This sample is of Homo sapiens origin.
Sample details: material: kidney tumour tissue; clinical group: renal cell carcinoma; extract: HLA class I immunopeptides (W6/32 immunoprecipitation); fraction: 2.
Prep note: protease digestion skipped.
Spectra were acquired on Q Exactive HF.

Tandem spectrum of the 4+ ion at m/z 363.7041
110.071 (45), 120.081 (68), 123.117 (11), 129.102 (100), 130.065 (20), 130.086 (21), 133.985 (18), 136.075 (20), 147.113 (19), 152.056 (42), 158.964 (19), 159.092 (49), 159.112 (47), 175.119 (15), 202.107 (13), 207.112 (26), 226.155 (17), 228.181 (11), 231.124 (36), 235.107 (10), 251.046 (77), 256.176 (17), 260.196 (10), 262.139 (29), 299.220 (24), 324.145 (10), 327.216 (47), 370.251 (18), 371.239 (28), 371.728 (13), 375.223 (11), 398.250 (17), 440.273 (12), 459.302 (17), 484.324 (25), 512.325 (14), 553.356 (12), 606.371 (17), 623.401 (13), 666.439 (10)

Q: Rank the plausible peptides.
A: RVAAPKHWMLDK
P(correct): 0.99

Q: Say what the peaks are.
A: [(129.102, "y1-H2O"), (120.081, "b2-NH3++"), (159.092, "imm(W)"), (327.216, "b3"), (110.071, "imm(H)"), (262.139, "y2"), (299.220, "a3"), (130.086, "y1-NH3"), (147.113, "y1"), (398.250, "b4"), (606.371, "b6-NH3"), (256.176, "b2"), (371.728, "b7-H2O++"), (623.401, "b6"), (375.223, "y3"), (228.181, "a2")]

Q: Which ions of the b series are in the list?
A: b2, b3, b4 and b6.

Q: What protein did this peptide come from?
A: Small ribosomal subunit protein eS4, X isoform (RPS4X, P62701), residues 11 to 22 (shared; other genes: 2).

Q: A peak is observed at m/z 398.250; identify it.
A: The signal at m/z 398.250 is annotated b4: the first 4 residues (RVAA), charge 1+.